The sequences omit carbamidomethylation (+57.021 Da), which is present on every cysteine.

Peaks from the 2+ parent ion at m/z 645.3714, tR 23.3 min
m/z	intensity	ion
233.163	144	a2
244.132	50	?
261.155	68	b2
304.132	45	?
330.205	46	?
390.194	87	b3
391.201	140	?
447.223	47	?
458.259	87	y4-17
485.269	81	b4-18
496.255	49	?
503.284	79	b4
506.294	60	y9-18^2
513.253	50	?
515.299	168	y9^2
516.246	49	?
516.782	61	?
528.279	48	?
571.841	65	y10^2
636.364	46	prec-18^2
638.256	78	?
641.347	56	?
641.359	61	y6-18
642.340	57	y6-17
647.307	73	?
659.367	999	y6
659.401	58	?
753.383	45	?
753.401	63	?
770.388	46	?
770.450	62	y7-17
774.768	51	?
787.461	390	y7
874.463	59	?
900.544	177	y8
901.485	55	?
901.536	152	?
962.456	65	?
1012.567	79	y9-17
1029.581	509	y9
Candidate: FIELKPSSQLK
Posterior probability: 99%
Modifications: none
Calculated mass: 1288.7391 Da
Mass error: -8.4 ppm
Share of listed intensity explained: 70%
Bond coverage: 5 of 10
Neutral mass: 1288.728 Da
Residues the ladder does not order: P6-K11

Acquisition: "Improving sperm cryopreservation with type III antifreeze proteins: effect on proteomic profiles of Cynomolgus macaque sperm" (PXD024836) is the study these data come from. Conditions of this sample: organism: Macaca fascicularis; material: sperm. Peptides were generated by digestion with trypsin. Instrument for these spectra: timsTOF Pro.